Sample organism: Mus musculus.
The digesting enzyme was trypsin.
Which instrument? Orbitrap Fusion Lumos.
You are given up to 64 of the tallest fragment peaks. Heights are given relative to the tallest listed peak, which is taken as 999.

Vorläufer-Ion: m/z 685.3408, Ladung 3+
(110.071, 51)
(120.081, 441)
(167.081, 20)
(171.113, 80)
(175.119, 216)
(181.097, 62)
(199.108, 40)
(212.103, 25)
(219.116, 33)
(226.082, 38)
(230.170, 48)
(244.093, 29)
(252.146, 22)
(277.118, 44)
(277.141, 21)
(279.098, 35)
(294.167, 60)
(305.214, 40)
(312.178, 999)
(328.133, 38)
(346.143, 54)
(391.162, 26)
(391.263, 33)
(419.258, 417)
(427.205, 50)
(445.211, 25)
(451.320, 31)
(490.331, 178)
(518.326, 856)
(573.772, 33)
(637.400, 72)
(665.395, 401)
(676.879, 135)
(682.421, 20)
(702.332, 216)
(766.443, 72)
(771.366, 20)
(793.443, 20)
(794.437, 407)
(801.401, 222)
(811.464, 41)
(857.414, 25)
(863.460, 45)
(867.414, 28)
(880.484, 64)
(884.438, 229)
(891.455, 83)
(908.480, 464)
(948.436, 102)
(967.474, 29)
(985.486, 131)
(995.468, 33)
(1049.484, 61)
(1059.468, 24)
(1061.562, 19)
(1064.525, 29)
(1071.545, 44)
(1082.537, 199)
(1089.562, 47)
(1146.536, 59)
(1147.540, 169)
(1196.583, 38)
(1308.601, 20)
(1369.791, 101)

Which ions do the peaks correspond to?
mz,ion
175.119,y1
312.178,y2
427.205,y3
702.332,y5
801.401,y6
948.436,y7
1049.484,y8
1146.536,y9
573.772,y9^2
419.258,b1
518.326,b2
665.395,b3
794.437,b4
908.480,b5
294.167,y2-H2O
884.438,y7-CH4SO
985.486,y8-CH4SO
1082.537,y9-CH4SO
1196.583,y10-CH4SO
891.455,b5-NH3
1089.562,b7-NH3
391.263,a1
490.331,a2
637.400,a3
766.443,a4
880.484,a5
171.113,int. PT-CO
181.097,int. PT-H2O
199.108,int. PT
212.103,int. NP
226.082,int. EN-H2O
244.093,int. EN
277.118,int. FE
328.133,int. PTM(+15.99)-H2O
346.143,int. PTM(+15.99)
391.162,int. FEN
445.211,int. PTM(+15.99)V
110.071,Imm-H
120.081,Imm-F
305.214,whole tag

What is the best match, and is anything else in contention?
(+304.21)-NVFENPTM(+15.99)VQFDHR, 99%

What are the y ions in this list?
y1, y2, y3, y5, y6, y7, y8 and y9.

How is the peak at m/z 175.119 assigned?
Assignment for m/z 175.119: y1, i.e. the last residue (R), charge 1+.

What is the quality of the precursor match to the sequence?
The error is -0.3 ppm, given a calculated m/z of 685.3410.

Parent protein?
Heme A synthase COX15 (Cox15, Q8BJ03), residues 317 to 330.